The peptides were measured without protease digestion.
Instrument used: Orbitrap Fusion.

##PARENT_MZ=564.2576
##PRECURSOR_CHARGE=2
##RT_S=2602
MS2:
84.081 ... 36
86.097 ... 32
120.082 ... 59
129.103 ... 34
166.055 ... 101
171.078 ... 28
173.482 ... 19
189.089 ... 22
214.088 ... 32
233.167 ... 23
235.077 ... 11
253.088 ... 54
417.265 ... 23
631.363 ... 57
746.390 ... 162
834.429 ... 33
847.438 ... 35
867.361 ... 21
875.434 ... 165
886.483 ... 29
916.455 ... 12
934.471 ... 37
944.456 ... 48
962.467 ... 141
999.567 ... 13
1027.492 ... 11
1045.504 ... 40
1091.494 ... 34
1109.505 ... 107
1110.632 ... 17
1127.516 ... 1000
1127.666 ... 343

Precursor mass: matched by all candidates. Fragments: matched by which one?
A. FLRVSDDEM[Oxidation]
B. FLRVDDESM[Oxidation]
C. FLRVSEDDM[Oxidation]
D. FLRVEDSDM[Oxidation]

Answer: B

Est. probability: 99%
Fragment matches:
prec: 1127.516
b7: 875.434
b6: 746.390
b8: 962.467
y1: 166.055
F immonium: 120.082
b5: 631.363
y2: 253.088
b8-H2O: 944.456
a8: 934.471
a7: 847.438
L/I immonium: 86.097
b3: 417.265
a2: 233.167
y2-CH4SO: 189.089
y7: 867.361
y2-H2O: 235.077